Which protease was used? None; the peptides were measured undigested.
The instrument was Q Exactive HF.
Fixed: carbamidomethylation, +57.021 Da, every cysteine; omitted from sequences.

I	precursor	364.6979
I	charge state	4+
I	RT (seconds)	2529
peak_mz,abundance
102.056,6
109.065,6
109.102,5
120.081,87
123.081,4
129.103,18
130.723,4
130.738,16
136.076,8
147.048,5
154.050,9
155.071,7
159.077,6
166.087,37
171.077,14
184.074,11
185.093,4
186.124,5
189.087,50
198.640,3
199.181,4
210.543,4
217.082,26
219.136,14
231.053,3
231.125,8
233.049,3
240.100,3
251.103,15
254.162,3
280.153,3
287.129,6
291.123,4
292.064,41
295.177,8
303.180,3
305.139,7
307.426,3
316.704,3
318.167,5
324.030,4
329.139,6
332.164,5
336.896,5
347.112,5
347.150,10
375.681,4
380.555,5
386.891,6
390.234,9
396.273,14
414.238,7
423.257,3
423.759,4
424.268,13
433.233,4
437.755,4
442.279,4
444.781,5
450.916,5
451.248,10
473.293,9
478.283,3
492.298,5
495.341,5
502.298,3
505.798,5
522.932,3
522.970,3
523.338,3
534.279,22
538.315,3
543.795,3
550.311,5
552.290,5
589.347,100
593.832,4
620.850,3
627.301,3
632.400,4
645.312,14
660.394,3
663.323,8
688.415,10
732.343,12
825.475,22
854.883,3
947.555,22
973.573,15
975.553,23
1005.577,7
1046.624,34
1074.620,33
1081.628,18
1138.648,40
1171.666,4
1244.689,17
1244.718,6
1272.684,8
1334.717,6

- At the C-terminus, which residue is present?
  F = phenylalanine.

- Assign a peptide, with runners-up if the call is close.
  SETGAGKHVPRAVF
Match confidence: 0.99

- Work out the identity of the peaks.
  m/z 589.347: y5
m/z 120.081: Imm-F
m/z 189.087: a2
m/z 1138.648: y11
m/z 166.087: y1
m/z 217.082: b2
m/z 825.475: y7
m/z 1081.628: y10
m/z 424.268: int(VPRA)
m/z 688.415: y6
m/z 295.177: y5 2+
m/z 1272.684: b13-H2O
m/z 102.056: Imm-E
m/z 505.798: y9 2+
m/z 552.290: b11-NH3 2+
m/z 492.298: y4
m/z 375.681: b8-H2O 2+

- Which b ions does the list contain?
  b2.